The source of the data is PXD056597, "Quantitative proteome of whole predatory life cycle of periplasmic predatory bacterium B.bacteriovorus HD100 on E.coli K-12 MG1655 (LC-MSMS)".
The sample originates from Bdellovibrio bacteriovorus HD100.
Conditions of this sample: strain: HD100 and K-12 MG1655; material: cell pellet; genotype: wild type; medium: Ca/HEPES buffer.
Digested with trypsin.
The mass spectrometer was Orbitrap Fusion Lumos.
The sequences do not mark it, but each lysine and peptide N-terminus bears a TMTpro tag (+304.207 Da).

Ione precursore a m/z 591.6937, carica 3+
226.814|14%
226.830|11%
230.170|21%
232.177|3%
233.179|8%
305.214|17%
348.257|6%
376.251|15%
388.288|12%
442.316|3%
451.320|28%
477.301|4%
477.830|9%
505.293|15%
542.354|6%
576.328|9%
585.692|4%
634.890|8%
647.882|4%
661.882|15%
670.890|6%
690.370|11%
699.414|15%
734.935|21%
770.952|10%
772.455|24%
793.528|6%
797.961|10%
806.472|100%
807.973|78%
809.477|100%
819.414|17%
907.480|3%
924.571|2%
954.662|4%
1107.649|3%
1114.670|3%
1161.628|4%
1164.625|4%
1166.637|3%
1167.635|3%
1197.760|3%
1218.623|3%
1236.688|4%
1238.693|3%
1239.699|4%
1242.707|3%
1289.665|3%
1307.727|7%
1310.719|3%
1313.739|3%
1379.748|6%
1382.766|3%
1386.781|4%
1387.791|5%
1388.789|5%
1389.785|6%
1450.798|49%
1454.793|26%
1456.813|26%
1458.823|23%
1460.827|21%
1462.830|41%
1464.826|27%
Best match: AEANEAKK
Confidence: confident
Not ruled out: none close
Modified residues: only the fixed ones; Calculated monoisotopic mass: 1772.0614 Da; Matched intensity: 21%; Bonds covered: 7 of 7; Source protein: Uncharacterized protein (Bd2697, Q6MJS2); Residues: 54-61; Species: Bdellovibrio bacteriovorus; Neutral mass: 1772.059 Da; Order not fixed by the main ion series: none
Labelled peaks: 305.214 -> intact tag | 348.257 -> a1 | 376.251 -> b1 | 442.316 -> y2 2+ | 451.320 -> y1 | 477.301 -> a2 | 477.830 -> y3 2+ | 505.293 -> b2 | 542.354 -> y4 2+ | 576.328 -> b3 | 585.692 -> precursor-H2O 3+ | 634.890 -> y6 2+ | 661.882 -> b7 2+ | 690.370 -> b4 | 699.414 -> y7 2+ | 819.414 -> b5 | 954.662 -> y3 | 1197.760 -> y5